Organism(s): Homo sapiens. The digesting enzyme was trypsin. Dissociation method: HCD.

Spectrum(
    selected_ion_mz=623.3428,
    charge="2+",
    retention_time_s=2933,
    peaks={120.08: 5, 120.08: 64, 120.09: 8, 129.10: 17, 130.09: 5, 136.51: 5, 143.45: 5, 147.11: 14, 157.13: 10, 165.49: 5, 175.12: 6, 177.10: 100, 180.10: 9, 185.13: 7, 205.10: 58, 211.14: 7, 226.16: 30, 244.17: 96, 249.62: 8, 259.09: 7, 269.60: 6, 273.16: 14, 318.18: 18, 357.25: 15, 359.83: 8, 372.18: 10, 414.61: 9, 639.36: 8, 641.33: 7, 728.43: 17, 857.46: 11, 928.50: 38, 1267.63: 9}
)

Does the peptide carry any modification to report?
Yes: deamidation on Q5.

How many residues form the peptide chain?
It contains 11 residues.

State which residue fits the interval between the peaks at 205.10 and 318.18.
The difference is 113.08, which corresponds to leucine or isoleucine (L/I), residue mass 113.08.

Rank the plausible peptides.
GFLAQ[+0.9840]EELLPK
Estimated confidence: 0.99

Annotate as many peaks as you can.
120.08 = imm(F), 129.10 = y1-18, 130.09 = y1-17, 147.11 = y1, 157.13 = int. LA-28, 177.10 = a2, 185.13 = int. LA, 205.10 = b2, 211.14 = int. LP, 226.16 = y2-18, 244.17 = y2, 318.18 = b3, 357.25 = y3, 372.18 = int. EEL, 728.43 = y6, 857.46 = y7, 928.50 = y8

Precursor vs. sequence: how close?
The expected m/z is 623.3399, making the error +4.6 ppm.

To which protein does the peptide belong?
Merlin (NF2, P35240), residues 161 to 171.

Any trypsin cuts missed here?
Missed cleavages: none.

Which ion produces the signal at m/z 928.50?
m/z 928.50 is labelled y8, which refers to the last 8 residues (AQEELLPK), charge 1+.